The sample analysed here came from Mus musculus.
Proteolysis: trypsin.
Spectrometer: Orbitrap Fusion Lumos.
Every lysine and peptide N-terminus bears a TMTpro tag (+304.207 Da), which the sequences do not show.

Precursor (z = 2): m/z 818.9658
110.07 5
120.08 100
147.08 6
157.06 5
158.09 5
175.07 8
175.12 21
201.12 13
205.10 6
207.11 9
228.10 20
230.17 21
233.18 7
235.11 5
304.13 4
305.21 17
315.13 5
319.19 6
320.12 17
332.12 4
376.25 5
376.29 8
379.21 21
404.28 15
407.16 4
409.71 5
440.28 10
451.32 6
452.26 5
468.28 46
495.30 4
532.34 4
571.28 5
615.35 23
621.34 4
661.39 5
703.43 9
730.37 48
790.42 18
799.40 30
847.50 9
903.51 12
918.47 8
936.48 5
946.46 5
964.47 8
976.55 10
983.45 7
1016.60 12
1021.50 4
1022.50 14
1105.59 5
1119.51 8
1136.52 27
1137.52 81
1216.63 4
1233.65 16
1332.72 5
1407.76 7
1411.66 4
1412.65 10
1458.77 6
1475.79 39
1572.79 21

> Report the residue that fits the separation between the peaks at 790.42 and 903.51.
gap=113.09; residue=leucine or isoleucine (L/I); residue mass=113.08

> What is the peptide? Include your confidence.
{"VQEELLIEGFR": 0.99}

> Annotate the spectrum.
120.08 [F immonium], 158.09 [y1-NH3+], 175.12 [y1+], 305.21 [intact tag], 376.29 [a1+], 379.21 [y3+], 404.28 [b1+], 532.34 [b2+], 621.34 [y5+], 661.39 [b3+], 790.42 [b4+], 847.50 [y7+], 903.51 [b5+], 976.55 [y8+], 1016.60 [b6+], 1105.59 [y9+], 1216.63 [y10-NH3+], 1233.65 [y10+]

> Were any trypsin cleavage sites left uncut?
No.